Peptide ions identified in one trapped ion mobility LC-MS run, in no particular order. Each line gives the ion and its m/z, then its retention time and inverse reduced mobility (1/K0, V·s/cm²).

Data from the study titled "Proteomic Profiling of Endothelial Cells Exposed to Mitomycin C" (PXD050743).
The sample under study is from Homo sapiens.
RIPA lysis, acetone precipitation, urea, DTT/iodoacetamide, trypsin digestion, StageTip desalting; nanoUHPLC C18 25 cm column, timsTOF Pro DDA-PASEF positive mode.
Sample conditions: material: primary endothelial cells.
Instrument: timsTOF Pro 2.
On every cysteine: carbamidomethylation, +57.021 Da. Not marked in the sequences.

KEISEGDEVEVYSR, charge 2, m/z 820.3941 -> 1/K0 1.040, RT 15.3 min
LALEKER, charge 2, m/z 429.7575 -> 1/K0 0.807, RT 11.2 min
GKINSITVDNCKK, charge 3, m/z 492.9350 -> 1/K0 0.798, RT 8.9 min
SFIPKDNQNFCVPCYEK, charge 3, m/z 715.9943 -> 1/K0 0.893, RT 32.5 min
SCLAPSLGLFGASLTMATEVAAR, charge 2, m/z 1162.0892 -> 1/K0 1.312, RT 62.4 min
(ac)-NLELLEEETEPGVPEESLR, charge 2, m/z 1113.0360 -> 1/K0 1.233, RT 56.3 min
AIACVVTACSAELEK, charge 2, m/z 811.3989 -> 1/K0 1.083, RT 29.9 min
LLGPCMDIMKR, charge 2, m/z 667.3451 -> 1/K0 1.008, RT 33.0 min
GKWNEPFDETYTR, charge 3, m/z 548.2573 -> 1/K0 0.799, RT 24.7 min
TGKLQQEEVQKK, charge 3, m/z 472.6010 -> 1/K0 0.768, RT 6.1 min
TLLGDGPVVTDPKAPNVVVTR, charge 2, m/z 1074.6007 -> 1/K0 1.241, RT 38.3 min
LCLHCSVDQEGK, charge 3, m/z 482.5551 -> 1/K0 0.773, RT 12.6 min
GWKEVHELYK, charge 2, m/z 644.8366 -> 1/K0 0.961, RT 15.9 min
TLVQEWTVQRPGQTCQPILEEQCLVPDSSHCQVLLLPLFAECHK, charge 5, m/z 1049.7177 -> 1/K0 1.132, RT 59.6 min
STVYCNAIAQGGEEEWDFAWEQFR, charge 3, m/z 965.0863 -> 1/K0 1.055, RT 58.8 min
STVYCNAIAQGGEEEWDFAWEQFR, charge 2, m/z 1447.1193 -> 1/K0 1.386, RT 58.7 min
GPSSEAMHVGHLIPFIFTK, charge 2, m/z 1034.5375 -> 1/K0 1.255, RT 52.1 min
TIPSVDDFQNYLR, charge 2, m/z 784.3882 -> 1/K0 1.075, RT 49.2 min
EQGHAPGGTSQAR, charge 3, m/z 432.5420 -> 1/K0 0.787, RT 5.4 min
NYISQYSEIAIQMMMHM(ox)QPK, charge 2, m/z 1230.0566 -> 1/K0 1.436, RT 58.2 min
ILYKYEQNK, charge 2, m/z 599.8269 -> 1/K0 0.956, RT 10.6 min
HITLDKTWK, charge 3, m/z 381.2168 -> 1/K0 0.748, RT 14.6 min
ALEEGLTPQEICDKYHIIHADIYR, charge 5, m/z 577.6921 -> 1/K0 0.900, RT 41.7 min
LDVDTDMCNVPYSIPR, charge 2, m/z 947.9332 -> 1/K0 1.139, RT 42.0 min
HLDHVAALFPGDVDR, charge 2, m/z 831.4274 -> 1/K0 1.123, RT 30.7 min
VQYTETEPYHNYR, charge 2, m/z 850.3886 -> 1/K0 1.074, RT 13.4 min
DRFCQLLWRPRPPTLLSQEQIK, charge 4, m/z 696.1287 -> 1/K0 0.947, RT 45.7 min
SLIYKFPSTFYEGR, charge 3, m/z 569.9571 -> 1/K0 0.816, RT 42.9 min
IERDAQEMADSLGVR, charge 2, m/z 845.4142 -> 1/K0 1.078, RT 25.0 min
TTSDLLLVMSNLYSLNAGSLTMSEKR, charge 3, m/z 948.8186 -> 1/K0 1.178, RT 61.8 min
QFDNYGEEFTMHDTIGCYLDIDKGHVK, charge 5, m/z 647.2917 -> 1/K0 0.884, RT 46.9 min
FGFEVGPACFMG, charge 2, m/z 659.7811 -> 1/K0 0.933, RT 59.7 min
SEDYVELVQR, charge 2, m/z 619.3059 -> 1/K0 0.930, RT 26.4 min
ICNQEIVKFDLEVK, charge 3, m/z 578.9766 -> 1/K0 0.889, RT 38.9 min
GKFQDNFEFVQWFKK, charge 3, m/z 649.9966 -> 1/K0 0.898, RT 49.5 min
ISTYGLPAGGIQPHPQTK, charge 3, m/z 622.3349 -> 1/K0 0.906, RT 26.9 min
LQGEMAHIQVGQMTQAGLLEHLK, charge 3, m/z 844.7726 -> 1/K0 1.064, RT 45.0 min
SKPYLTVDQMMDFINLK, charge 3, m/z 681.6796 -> 1/K0 0.890, RT 59.0 min
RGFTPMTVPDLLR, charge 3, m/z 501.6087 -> 1/K0 0.783, RT 48.5 min
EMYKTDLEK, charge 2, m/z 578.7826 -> 1/K0 0.939, RT 11.2 min
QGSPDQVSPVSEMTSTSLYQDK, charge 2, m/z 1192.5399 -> 1/K0 1.268, RT 36.1 min
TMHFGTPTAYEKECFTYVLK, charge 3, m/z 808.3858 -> 1/K0 0.978, RT 39.8 min
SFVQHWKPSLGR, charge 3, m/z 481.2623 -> 1/K0 0.830, RT 22.7 min
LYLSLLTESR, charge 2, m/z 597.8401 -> 1/K0 0.950, RT 47.2 min
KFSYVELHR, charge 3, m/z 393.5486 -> 1/K0 0.739, RT 15.9 min
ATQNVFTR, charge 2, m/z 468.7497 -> 1/K0 0.828, RT 12.4 min
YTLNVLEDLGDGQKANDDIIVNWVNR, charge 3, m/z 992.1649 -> 1/K0 1.054, RT 59.4 min
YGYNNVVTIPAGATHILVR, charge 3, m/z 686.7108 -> 1/K0 1.013, RT 46.8 min
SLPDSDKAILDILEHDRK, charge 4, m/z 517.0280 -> 1/K0 0.780, RT 43.7 min
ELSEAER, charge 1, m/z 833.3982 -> 1/K0 1.104, RT 12.3 min
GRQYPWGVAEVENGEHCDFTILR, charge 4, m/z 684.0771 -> 1/K0 0.957, RT 44.7 min
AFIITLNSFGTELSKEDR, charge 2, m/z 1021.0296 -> 1/K0 1.259, RT 52.7 min
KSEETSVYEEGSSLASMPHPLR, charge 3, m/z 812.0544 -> 1/K0 1.049, RT 31.7 min
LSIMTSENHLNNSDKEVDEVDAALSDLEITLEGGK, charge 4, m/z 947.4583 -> 1/K0 1.119, RT 61.2 min
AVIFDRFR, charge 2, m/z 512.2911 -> 1/K0 0.886, RT 26.9 min
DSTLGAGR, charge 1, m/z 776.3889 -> 1/K0 1.127, RT 21.4 min
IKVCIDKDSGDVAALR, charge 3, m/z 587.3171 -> 1/K0 0.861, RT 23.9 min
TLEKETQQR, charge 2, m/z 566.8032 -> 1/K0 0.917, RT 5.8 min
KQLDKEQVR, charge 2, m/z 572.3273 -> 1/K0 0.895, RT 5.7 min
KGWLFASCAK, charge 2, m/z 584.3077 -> 1/K0 0.925, RT 26.0 min
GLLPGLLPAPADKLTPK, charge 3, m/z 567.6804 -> 1/K0 0.806, RT 51.2 min
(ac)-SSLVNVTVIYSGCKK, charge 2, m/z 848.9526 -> 1/K0 1.124, RT 52.3 min
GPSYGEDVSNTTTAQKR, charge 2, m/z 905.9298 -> 1/K0 1.148, RT 9.8 min
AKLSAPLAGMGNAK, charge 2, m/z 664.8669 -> 1/K0 0.990, RT 20.7 min